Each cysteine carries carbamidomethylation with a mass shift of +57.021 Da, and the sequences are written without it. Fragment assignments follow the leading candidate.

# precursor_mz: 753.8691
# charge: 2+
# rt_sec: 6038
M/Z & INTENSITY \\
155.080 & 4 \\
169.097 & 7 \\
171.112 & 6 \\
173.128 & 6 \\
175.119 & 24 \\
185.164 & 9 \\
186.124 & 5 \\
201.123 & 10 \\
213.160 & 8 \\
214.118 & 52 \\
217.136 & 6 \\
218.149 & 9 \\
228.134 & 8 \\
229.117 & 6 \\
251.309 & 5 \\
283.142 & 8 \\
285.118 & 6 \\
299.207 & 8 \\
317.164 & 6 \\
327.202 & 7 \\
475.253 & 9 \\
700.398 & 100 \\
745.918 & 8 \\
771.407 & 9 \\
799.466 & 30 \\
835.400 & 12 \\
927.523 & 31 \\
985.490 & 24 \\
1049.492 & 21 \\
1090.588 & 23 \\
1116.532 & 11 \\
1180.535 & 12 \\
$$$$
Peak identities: 218.149 y2, 475.253 y4, 835.400 y7, 1049.492 y9, 1180.535 y10, 214.118 b3, 327.202 b4, 201.123 y2-NH3, 985.490 y9-CH4SO, 1116.532 y10-CH4SO, 186.124 a3, 299.207 a4
Candidate peptides:
- GGVIMDVM(ox)NVEQAK (prob. 0.90)
Mass error: +1.2 ppm
Bond coverage: 6 of 13
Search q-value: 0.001

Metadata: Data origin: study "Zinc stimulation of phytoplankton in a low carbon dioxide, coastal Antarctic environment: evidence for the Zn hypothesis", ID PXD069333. Biomass on GFF filters; SDS extraction with 95 °C heating, reduction, alkylation, trypsin digestion; 2 µg injected on UltiMate 3000 RSLCnano with online two-dimensional active modulation, Orbitrap Fusion DDA, 240 min; some runs repeated with high AGC target. The protease here was trypsin. The experiment used Orbitrap Fusion as its mass spectrometer.